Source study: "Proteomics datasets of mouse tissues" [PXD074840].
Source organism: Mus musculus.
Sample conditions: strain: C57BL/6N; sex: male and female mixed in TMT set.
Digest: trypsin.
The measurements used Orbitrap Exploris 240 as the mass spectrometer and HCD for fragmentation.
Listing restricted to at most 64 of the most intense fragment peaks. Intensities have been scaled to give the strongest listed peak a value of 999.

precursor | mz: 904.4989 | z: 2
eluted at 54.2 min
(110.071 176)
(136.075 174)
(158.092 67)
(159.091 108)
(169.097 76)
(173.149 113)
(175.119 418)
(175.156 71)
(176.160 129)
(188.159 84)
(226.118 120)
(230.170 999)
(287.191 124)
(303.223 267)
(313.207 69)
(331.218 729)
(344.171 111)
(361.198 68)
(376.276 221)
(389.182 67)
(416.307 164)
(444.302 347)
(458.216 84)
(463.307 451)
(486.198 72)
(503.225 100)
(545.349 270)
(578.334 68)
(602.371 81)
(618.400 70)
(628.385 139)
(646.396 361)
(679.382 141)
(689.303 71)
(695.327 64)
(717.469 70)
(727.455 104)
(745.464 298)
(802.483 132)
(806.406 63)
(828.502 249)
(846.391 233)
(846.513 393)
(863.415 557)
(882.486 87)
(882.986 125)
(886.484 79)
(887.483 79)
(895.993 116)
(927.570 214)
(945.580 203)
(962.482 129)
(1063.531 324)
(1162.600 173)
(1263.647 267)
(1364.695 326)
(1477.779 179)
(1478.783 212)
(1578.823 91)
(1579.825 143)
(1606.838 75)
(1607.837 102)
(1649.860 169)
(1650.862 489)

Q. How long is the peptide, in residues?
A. Number of residues: 14.

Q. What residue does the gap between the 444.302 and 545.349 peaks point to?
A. The match is threonine (T): gap 101.047, residue mass 101.048.

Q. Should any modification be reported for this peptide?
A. Yes, report a TMT 6/10/11-plex tag on the N-terminus.

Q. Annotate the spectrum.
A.
ion	m/z
y1 +R	175.119
y2 +W	361.198
y5 +GYN	695.327
y7 +PA	863.415
y8 +V	962.482
y9 +T	1063.531
y10 +V	1162.600
y11 +T	1263.647
y12 +T	1364.695
y13 +I	1477.779
b1 +(+229.16)-T	331.218
b2 +I	444.302
b3 +T	545.349
b4 +T	646.396
b5 +V	745.464
b6 +T	846.513
b7 +V	945.580
y1-NH3	158.092
y2-NH3	344.171
y3-NH3	458.216
y7-NH3	846.391
b4-H2O	628.385
b5-H2O	727.455
b6-H2O	828.502
b7-H2O	927.570
a1	303.223
a2	416.307
a4	618.400
a5	717.469
parent-NH3 2+	895.993
internal-PA	169.097
internal-PAG	226.118
internal-PAGY	389.182
internal-PAGYN	503.225
internal-PAGYNW	689.303
immonium Y	136.075
immonium W	159.091
tag ion	230.170
y13 M+1	1478.783

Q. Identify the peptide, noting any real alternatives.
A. (+229.16)-TITTVTVPAGYNWR, probability 0.99

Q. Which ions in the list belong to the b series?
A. b1, b2, b3, b4, b5, b6 and b7.

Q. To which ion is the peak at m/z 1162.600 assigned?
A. The peak at m/z 1162.600 is the ion y10, which here means the last 10 residues (VTVPAGYNWR), charge 1+.